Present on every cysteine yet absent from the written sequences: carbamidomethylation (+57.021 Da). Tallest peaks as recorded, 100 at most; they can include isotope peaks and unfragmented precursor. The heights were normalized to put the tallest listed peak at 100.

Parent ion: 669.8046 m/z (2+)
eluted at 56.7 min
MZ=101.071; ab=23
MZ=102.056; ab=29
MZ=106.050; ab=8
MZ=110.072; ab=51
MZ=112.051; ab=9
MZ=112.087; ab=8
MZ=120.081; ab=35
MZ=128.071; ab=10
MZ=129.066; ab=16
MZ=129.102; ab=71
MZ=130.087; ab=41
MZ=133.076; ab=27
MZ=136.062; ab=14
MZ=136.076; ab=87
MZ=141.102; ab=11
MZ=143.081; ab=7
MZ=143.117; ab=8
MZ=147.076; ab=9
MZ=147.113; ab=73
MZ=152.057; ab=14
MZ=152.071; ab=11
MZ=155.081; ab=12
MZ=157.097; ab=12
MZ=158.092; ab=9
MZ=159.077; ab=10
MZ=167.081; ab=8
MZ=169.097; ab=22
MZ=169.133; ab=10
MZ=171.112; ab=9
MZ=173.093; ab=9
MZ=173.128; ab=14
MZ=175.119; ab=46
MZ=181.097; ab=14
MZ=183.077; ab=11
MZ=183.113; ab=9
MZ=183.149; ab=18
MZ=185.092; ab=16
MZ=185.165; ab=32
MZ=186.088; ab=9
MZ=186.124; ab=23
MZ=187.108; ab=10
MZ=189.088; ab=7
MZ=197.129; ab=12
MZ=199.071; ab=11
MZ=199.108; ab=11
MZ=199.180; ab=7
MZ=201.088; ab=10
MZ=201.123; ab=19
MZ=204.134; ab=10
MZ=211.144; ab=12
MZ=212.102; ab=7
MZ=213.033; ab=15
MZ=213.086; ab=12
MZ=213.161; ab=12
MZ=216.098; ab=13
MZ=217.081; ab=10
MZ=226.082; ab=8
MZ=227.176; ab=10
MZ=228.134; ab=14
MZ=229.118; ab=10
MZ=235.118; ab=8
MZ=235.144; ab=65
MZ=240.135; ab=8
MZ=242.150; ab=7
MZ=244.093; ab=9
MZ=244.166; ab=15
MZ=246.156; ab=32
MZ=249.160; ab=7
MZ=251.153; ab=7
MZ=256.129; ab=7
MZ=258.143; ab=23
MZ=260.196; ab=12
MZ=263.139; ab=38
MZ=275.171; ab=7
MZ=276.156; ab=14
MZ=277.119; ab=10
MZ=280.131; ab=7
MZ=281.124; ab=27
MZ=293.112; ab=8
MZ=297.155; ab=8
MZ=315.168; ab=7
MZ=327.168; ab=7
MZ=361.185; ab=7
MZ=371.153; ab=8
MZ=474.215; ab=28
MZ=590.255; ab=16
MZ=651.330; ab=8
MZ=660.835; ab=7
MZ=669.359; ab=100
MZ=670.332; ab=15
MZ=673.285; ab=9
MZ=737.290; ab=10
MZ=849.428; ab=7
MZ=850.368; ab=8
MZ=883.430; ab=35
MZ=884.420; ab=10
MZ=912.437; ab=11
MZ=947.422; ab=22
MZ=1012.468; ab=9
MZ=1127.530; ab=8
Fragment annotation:
y1 +R: 175.119
y2 +A: 246.156
y3 +D: 361.185
y5 +ND: 590.255
y6 +M[Oxidation]: 737.290
y7 +L: 850.368
y8 +P: 947.422
y8^2: 474.215
b2 +VY: 263.139
y1-NH3: 158.092
y6-CH4SO: 673.285
y8-CH4SO: 883.430
y9-CH4SO: 1012.468
a2: 235.144
imm E: 102.056
imm R-NH3: 112.087
imm Y: 136.076
Proposed sequence: VYEPLM[Oxidation]NDDAR (99%)
Precursor mass error: +1.9 ppm; Explained intensity: 27%; Cleavages seen: 8 of 10; From protein: Phosphatidate cytidylyltransferase, mitochondrial (Y71F9B.2, Q9N4G7); Residues: 204-214; Protein's organism: Caenorhabditis elegans; Observed mass: 1337.595 Da

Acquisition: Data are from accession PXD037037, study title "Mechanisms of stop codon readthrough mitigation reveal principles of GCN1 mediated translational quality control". The study's record names Caenorhabditis elegans and Homo sapiens. Proteolysis was carried out with trypsin. Spectra were acquired by HCD fragmentation; the instrument was Q Exactive HF.